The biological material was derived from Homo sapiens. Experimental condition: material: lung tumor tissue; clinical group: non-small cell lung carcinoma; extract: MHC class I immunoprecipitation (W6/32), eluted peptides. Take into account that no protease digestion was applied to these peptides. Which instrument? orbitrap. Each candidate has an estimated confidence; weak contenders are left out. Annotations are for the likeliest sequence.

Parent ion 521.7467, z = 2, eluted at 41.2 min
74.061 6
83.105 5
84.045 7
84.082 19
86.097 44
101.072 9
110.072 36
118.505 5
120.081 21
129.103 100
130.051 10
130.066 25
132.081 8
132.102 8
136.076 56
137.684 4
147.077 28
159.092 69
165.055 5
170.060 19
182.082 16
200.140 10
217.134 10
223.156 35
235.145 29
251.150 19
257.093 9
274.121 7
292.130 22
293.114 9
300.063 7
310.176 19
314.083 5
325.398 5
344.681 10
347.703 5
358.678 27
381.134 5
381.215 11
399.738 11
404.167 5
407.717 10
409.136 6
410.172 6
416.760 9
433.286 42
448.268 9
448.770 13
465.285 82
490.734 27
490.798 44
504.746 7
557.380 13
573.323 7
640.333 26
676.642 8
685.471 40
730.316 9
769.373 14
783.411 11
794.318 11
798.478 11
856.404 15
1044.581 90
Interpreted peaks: 182.082 = y1 +Y, 310.176 = y2 +K, 381.215 = y3 +A, 640.333 = y6 +STA, 769.373 = y7 +E, 856.404 = y8 +S, 274.121 = b2 +WS, 74.061 = Imm-T, 84.045 = Imm-E-18, 84.082 = Imm-K-17, 136.076 = Imm-Y, 159.092 = Imm-W
Ranking:
1. WSESTAAKY	0.99
Mods: none | Calculated monoisotopic mass: 1041.4767 Da | Bonds covered: 6 of 8 | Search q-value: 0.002 | Source protein: Discoidin domain-containing receptor 2 (DDR2, Q16832) | Protein positions: 52-60 | Species: Homo sapiens | Stretches of unproven order: S4-A6